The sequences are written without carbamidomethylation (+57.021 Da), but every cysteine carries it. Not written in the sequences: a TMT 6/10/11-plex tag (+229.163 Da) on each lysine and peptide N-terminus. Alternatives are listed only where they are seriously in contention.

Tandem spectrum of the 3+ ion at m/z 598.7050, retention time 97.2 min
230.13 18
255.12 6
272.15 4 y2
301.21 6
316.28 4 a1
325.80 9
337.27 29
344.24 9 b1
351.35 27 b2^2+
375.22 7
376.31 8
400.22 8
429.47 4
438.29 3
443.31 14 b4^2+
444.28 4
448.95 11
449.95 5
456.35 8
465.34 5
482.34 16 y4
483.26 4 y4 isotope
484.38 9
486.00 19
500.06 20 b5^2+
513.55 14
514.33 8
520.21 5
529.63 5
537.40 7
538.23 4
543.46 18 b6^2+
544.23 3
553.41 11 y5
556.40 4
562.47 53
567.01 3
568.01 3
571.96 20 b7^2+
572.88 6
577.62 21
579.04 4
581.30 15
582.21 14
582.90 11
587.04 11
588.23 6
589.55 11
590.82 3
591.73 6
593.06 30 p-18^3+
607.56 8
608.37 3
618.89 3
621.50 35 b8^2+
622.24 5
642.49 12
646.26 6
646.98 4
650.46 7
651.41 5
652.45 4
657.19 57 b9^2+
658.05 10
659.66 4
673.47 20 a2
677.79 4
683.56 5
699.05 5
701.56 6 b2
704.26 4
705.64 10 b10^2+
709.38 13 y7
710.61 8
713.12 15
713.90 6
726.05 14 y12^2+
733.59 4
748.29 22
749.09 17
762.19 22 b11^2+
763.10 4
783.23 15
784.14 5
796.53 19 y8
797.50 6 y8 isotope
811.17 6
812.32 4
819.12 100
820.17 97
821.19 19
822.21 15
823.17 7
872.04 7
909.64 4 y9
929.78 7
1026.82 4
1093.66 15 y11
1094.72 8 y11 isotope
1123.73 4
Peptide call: NKPSLSGVAPLPR
Confidence: very high
Mods: only the fixed ones
Formula: C75[13C]8H142N20[15N]2O21
Calculated mass: 1793.0929 Da
Explained intensity: 33%
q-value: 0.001
Order taken from the database: P3-S4, P12-R13

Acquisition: The sample material stems from Homo sapiens. Digestion was done with trypsin. Fragment spectra were generated by CID and measured on Orbitrap Fusion. Fragment tolerance: 0.5 m/z.